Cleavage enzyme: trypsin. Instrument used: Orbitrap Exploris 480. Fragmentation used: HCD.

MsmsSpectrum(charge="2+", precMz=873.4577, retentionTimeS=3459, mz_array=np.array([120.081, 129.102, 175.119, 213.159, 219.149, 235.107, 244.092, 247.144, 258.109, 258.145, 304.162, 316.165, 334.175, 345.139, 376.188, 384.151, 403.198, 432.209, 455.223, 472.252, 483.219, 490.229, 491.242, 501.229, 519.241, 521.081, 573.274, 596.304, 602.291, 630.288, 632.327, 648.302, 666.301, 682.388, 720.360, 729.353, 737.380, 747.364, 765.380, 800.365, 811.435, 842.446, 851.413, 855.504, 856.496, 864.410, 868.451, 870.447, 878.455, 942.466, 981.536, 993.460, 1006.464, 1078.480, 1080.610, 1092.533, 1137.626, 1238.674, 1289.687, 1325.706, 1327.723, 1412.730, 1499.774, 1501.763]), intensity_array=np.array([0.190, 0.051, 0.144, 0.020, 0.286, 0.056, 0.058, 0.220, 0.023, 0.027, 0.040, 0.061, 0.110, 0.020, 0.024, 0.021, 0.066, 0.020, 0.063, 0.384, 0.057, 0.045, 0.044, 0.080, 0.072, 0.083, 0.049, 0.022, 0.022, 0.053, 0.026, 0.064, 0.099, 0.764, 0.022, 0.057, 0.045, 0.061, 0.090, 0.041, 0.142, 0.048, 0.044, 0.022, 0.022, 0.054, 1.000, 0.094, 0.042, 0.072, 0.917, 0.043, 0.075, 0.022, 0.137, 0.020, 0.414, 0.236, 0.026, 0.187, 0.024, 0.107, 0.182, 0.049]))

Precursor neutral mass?
The expression (m/z − 1.00728) × 2 evaluates to 1744.901 Da.

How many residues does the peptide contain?
A total of 17 residues.

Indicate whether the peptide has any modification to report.
The answer is no.

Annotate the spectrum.
y1 +R = 175.119, y2 +E = 304.162, y4 +PA = 472.252, y6 +PL = 682.388, y7 +E = 811.435, y8 +G = 868.451, y9 +I = 981.536, y10 +V = 1080.610, y11 +G = 1137.626, y12 +T = 1238.674, y13 +S = 1325.706, y14 +S = 1412.730, y15 +S = 1499.774, b2 +VF = 247.144, b3 +S = 334.175, b7 = 666.301, b8 +V = 765.380, b9 +I = 878.455, y4-NH3 = 455.223, b3-H2O = 316.165, b4-H2O = 403.198, b5-H2O = 490.229, b7-H2O = 648.302, b8-H2O = 747.364, a2 = 219.149, a8 = 737.380, VI internal = 213.159, FS internal = 235.107, TGV internal = 258.145, F immonium = 120.081

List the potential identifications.
VFSSSTGVIGEPLPAER
Reliability: confident, 99%

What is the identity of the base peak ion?
That's y8 at m/z 868.451, in other words the last 8 residues (GEPLPAER), charge 1+.